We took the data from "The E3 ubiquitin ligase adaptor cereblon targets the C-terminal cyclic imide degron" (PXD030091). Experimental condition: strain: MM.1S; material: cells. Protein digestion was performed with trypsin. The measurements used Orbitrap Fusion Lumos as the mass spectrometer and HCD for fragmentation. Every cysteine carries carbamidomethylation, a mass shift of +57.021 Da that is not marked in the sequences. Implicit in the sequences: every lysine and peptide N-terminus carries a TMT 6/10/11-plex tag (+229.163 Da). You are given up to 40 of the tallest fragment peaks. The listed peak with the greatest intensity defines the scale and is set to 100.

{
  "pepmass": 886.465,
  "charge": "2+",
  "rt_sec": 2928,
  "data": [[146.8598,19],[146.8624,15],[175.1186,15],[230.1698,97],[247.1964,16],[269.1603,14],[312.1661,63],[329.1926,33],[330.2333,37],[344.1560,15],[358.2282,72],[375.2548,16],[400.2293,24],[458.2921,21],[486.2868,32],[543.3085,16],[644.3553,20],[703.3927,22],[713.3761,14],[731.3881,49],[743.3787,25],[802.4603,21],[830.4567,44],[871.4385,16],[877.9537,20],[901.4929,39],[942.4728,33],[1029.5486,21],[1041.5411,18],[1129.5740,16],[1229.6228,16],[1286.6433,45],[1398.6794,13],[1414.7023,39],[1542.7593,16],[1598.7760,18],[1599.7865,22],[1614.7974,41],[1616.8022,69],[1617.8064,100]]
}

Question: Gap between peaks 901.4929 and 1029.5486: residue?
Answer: The two peaks differ by 128.0557; this matches glutamine (Q), residue mass 128.0586.

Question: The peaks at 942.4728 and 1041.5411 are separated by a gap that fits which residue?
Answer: The interval measures 99.0683 and matches valine (V), residue mass 99.0684.

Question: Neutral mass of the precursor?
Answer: 1770.915 Da, obtained as 2 × (m/z − 1.00728).

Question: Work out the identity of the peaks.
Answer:
175.1186: y1
329.1926: y3
400.2293: y4
743.3787: y8
871.4385: y9
942.4728: y10
1041.5411: y11
1229.6228: y13
1286.6433: y14
1414.7023: y15
358.2282: b1
486.2868: b2
543.3085: b3
644.3553: b4
731.3881: b5
830.4567: b6
901.4929: b7
1029.5486: b8
312.1661: y3-17
713.3761: b5-18
330.2333: a1
458.2921: a2
703.3927: a5
802.4603: a6
877.9537: parent-17(2+)
344.1560: int(AQSG)
230.1698: whole tag

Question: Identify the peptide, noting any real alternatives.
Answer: QQGTSVAQSGAQAPGR
Confidence in the match: very high, 99%
Runners-up: none in contention